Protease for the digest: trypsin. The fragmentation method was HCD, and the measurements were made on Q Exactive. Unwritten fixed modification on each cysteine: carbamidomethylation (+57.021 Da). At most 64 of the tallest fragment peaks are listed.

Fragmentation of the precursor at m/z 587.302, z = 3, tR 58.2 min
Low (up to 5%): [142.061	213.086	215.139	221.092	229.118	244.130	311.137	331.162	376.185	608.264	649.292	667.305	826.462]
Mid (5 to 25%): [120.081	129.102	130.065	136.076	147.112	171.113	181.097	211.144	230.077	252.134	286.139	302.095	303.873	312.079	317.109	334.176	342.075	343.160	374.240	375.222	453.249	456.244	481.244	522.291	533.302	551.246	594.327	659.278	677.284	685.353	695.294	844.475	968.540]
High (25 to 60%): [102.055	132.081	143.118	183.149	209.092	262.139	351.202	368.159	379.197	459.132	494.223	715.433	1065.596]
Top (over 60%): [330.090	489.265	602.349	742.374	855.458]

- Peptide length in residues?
  Length: 17 residues.

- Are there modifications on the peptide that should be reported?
  Yes, this peptide has cyclisation to pyroglutamate on the N-terminus.

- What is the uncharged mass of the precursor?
  1758.884 Da, calculated as (m/z − 1.00728) × 3.

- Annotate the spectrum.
  147.112  y1 +K
262.139  y2 +D
375.222  y3 +I
522.291  y4 +F
685.353  y5 +Y
742.374  y6 +G
855.458  y7 +L
968.540  y8 +I
1065.596  y9 +P
533.302  y9^2
209.092  b2 +[Gln->pyro-Glu]-QP
379.197  b4 +AV
494.223  b5 +D
551.246  b6 +G
608.264  b7 +G
695.294  b8 +S
129.102  y1-H2O
244.130  y2-H2O
334.176  y5-H2O^2
677.284  b8-H2O
181.097  a2
252.134  a3
351.202  a4
667.305  a8
230.077  int. DGG
286.139  int. AVD
317.109  int. DGGS
343.160  int. AVDG
368.159  int. GYF
376.185  int. FID
481.244  int. LGYF
120.081  imm. F
136.076  imm. Y

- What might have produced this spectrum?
  [Gln->pyro-Glu]-QPAVDGGSPILGYFIDK (99%)

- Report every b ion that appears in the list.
  b2, b4, b5, b6, b7 and b8.

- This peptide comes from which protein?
  Myomesin-1 (MYOM1, P52179), residues 532 to 548.